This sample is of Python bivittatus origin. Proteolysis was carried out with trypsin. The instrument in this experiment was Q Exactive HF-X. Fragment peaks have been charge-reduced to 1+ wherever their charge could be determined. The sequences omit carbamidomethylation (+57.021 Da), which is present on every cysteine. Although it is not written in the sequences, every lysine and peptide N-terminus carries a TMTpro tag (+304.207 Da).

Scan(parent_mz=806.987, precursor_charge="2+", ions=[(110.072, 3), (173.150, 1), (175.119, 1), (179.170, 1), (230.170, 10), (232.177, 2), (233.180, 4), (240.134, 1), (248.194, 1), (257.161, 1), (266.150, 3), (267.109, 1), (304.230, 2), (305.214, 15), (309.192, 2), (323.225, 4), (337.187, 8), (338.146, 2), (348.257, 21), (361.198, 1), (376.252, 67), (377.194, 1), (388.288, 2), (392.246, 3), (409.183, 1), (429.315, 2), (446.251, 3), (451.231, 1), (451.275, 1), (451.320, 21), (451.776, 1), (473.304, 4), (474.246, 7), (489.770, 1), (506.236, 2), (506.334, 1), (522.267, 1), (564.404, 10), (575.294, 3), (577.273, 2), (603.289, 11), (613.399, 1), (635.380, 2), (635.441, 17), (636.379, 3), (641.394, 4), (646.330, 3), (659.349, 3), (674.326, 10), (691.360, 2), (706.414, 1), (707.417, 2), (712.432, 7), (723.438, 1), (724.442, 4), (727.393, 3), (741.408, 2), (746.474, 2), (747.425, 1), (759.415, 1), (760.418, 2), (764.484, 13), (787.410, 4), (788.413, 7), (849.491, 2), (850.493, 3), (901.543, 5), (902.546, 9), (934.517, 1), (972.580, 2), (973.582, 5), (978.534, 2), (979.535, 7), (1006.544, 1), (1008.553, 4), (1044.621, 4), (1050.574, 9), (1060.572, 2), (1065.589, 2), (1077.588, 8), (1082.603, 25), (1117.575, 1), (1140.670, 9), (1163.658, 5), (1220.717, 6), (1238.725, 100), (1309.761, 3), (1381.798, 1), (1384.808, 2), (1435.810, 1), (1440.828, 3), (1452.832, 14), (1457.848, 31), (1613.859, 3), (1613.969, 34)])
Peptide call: APPAAHEALK
How sure: confident, 99%
Molecular formula: C61[13C]14H123N15[15N]4O19
Share of listed intensity explained: 39%
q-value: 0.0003
Source protein: Dystrophin-like (LOC103062955, A0A9F5MVI1)
Location: 1106-1115
Taxon: Python bivittatus
Precursor neutral mass: 1611.959 Da
Residues whose order the peaks leave open: P3-A4
Fragment annotation: 451.320 is y(1) | 564.404 is y(2) | 635.441 is y(3) | 764.484 is y(4) | 901.543 is y(5) | 451.275 is y(5)++ | 972.580 is y(6) | 1140.670 is y(8) | 376.252 is b(1) | 473.304 is b(2) | 641.394 is b(4) | 712.432 is b(5) | 849.491 is b(6) | 978.534 is b(7) | 489.770 is b(7)++ | 746.474 is y(4)-H2O | 348.257 is a(1) | 613.399 is a(4) | 240.134 is int PAA | 266.150 is int PPA | 337.187 is int PPAA | 338.146 is int AHE | 377.194 is int PAAH | 409.183 is int AAHE | 451.231 is int HEAL | 474.246 is int PPAAH | 506.236 is int PAAHE | 577.273 is int PAAHEA | 603.289 is int PPAAHE | 110.072 is imm H | 305.214 is whole tag